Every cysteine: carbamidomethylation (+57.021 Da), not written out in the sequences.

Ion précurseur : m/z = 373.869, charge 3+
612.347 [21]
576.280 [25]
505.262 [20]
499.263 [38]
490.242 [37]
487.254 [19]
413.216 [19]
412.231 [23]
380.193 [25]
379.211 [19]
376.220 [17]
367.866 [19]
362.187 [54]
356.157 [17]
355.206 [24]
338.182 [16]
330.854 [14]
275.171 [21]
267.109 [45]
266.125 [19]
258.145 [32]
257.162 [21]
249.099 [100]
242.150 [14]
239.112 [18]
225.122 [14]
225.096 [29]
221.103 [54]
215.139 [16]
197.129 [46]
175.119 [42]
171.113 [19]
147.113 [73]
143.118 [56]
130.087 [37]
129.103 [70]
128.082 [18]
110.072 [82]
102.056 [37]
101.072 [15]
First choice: EHLQLSHQK
Estimated confidence: firm
PTMs: none
Molecular formula: C48H78N16O15
Calculated monoisotopic mass: 1118.5833 Da
Matched intensity: 68%
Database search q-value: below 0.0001
Protein: Coiled-coil domain-containing protein 141 (CCDC141, Q6ZP82)
Organism: Homo sapiens
Measured neutral mass: 1118.585 Da
Peaks accounted for: 101.072 immonium Q; 102.056 a1; 110.072 immonium H; 129.103 y1-18; 130.087 y1-17; 147.113 y1; 225.096 int SH; 239.112 a2; 242.150 int LQ; 249.099 b2-18; 257.162 y2-18; 258.145 y2-17; 266.125 int HQ; 267.109 b2; 275.171 y2; 330.854 y8^3; 338.182 int LSH; 362.187 b3-18; 367.866 p-18^3; 379.211 int HLQ; 380.193 b3; 412.231 y3; 490.242 b4-18; 499.263 y4; 612.347 y5

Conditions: Sample origin: Homo sapiens. Conditions of this sample: run type: pooled QC; method: Q Exactive HF-X, label-free data-dependent acquisition, unfractionated. Enzyme used for proteolysis: trypsin. Frag. method: HCD.